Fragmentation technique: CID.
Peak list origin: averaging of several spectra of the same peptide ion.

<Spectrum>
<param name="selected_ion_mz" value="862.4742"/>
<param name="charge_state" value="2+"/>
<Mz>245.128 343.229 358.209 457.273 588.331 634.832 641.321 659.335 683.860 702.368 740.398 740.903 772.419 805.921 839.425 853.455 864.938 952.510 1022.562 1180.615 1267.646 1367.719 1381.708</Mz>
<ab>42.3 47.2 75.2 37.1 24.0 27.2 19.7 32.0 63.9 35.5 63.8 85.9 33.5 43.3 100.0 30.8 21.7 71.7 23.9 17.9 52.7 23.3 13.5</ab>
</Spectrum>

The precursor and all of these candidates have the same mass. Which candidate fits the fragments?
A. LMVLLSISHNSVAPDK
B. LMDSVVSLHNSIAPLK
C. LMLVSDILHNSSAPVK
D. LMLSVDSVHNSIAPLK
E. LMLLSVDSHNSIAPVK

C
Counting the matched b and y ions gives 5 for A, 4 for B, 17 for C, 8 for D and 9 for E.

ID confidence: almost certain
Ions assigned: b2 245.128; y3 343.229; b3 358.209; b4 457.273; y6 588.331; b6-H2O 641.321; b6 659.335; y13++ 683.860; y7 702.368; y14++ 740.398; y14++ iso1 740.903; b7 772.419; y15++ 805.921; y8 839.425; p-H2O++ 853.455; y9 952.510; b9 1022.562; y11 1180.615; y12 1267.646; b13 1381.708